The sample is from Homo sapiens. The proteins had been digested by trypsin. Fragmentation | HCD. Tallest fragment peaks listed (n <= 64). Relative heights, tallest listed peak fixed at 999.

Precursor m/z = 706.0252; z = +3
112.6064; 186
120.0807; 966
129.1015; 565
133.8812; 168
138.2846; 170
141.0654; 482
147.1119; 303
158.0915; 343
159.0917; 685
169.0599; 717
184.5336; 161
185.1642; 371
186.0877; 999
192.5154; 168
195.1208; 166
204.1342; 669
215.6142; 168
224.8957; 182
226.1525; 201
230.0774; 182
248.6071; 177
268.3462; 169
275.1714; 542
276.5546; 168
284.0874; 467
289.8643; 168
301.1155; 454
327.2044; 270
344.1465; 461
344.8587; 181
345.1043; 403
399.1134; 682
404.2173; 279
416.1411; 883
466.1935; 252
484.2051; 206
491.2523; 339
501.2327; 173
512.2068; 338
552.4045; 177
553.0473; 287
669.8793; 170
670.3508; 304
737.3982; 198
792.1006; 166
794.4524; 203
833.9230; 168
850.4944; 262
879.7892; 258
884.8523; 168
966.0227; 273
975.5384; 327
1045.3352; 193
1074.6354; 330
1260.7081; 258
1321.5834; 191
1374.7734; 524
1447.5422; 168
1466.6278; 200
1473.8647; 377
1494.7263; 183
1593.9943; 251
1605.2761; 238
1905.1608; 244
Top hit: ANDDIIVNWVNRTLSEAGK via the M+1 peak
Match confidence: 65%
Next best: ANDDIIVN[+0.9840]WVNRTLSEAGK (25%); none of these (10%)
Source protein: Plastin-3 (PLS3, P13797)
Species: Homo sapiens
Observed mass: 2115.054 Da (M+1 peak)
Peak annotations, assuming the first:
| m/z | ion |
|---|---|
| 147.11 | y1 +K |
| 204.13 | y2 +G |
| 275.17 | y3 +A |
| 404.22 | y4 +E |
| 491.25 | y5 +S |
| 975.54 | y9 |
| 737.40 | y13++ |
| 850.49 | y15++ +II |
| 186.09 | b2 +AN |
| 301.12 | b3 +D |
| 416.14 | b4 +D |
| 129.10 | y1-H2O |
| 169.06 | b2-NH3 |
| 284.09 | b3-NH3 |
| 399.11 | b4-NH3 |
| 512.21 | b5-NH3 |
| 1494.73 | b13-NH3 |
| 158.09 | a2 |
| 230.08 | internal-ND |
| 327.20 | internal-IVN |
| 344.15 | internal-DDI |
| 345.10 | internal-NDD |
| 159.09 | Imm-W |